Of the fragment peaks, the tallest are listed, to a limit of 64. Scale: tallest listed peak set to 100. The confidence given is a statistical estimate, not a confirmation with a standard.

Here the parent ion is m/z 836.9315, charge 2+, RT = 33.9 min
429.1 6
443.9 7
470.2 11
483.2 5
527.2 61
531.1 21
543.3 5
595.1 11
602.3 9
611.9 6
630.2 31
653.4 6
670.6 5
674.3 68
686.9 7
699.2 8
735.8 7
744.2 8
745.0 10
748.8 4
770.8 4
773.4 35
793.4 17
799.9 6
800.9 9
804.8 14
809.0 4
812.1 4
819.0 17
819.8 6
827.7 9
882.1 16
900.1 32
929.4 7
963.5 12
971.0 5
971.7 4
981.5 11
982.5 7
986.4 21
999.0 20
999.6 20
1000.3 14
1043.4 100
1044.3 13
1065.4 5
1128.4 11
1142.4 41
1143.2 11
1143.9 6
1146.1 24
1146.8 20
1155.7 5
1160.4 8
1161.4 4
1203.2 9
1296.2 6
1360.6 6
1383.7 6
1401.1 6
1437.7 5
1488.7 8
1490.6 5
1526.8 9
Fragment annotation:
mz,ion
470.2,y4
527.2,y5
674.3,y6
773.4,y7
929.4,y9
986.4,y10
1043.4,y11
1142.4,y12
1360.6,y13
1488.7,y14
745.0,y14++
793.4,y15++
531.1,b4
630.2,b5
744.2,b7
900.1,b9
999.6,b10
981.5,b10-H2O
1128.4,b11-H2O
1383.7,b14-H2O
602.3,a5
827.7,precursor-H2O++
1044.3,y11 M+1
Best hit: SPQW(diox)VGGGVVFGPTPR [highly likely]
PTMs: dioxidation on W4 | Elemental formula: C76H113N21O22 | Calculated mass: 1671.8369 Da | Mass error: +6.9 ppm | Bond coverage: 11 of 15 | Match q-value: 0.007 | From protein: Large ribosomal subunit protein uL4 (rplD, A0A2T5IP90) | Order not fixed by the main ion series: G8-V9, P13-R16

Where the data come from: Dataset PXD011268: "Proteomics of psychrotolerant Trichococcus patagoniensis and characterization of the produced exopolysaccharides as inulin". The sample was prepared from Trichococcus patagoniensis. The peptides come from proteins digested with trypsin. The mass spectrometer used was LTQ Orbitrap, with CID as the fragmentation method. Fragment masses are of low resolution, good to about 0.5 m/z.